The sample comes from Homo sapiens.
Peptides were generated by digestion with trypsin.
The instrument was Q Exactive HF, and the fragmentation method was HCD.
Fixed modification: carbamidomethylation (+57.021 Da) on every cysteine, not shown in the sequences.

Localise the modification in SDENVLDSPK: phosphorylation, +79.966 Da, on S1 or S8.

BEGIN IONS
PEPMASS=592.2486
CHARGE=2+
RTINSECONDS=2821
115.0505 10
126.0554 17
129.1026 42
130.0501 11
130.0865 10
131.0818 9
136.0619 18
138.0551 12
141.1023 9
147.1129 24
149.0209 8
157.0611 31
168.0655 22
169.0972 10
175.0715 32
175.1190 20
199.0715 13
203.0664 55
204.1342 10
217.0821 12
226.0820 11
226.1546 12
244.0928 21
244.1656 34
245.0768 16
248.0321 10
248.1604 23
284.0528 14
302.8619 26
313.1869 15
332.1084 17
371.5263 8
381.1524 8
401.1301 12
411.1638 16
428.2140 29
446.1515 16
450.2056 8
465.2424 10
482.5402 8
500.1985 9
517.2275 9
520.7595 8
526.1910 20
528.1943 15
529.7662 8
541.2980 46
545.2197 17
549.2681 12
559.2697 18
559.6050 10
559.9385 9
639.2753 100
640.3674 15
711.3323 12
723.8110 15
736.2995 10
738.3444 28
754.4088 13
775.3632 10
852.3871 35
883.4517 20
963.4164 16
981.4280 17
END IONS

Putting the modification on S8 matches b2 at 203.0664, y5 at 639.2753 and y7 at 852.3871; putting it on S1 does not. The modification is on S8: SDENVLDS[Phospho]PK.

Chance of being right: 0.99
Identified fragments: 639.28 (y5), 203.07 (b2), 541.30 (y5-98), 129.10 (y1-18), 852.39 (y7), 244.17 (y2), 175.07 (a2), 428.21 (y4-98), 738.34 (y6), 147.11 (y1), 244.09 (EN internal), 526.19 (y4), 883.45 (y8-98), 545.22 (b5), 332.11 (b3), 981.43 (y8), 963.42 (y8-18), 446.15 (b4), 411.16 (y3), 245.08 (DE internal), 640.37 (y6-98), 313.19 (y3-98), 528.19 (b5-17), 754.41 (y7-98), 217.08 (DE-28 internal), 226.15 (y2-18), 226.08 (EN-18 internal), 130.09 (y1-17), 517.23 (a5)